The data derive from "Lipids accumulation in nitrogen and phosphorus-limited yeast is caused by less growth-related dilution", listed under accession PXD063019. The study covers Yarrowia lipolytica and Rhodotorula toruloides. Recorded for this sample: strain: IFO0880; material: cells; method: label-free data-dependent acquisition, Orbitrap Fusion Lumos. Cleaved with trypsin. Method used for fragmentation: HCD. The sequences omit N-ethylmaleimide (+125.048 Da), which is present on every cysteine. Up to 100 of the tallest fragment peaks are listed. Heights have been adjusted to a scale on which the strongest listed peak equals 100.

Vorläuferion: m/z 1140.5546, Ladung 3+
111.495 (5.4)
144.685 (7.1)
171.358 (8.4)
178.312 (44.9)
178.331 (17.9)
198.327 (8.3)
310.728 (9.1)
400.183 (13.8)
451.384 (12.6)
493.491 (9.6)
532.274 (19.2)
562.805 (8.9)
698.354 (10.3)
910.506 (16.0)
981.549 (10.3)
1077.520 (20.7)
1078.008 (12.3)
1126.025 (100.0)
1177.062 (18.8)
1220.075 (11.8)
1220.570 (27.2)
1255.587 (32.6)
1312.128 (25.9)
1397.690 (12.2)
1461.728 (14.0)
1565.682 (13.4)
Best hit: AQEAVQAVLASTPPPAVSHPYAGESAEWICSK
P(correct): 45%
Next best: AQEAVQAVLASTPPPAVSHPYAGESAEWLCSK (45%)
Neutral mass: 3418.642 Da
Assignments, taking the likeliest candidate:
400.183 b4
698.354 b7
910.506 b9
981.549 b10
1077.520 y19++
1126.025 y20++
1220.075 y22++
1220.570 y22++ isotope
1255.587 y23++
1312.128 y24++
1565.682 y13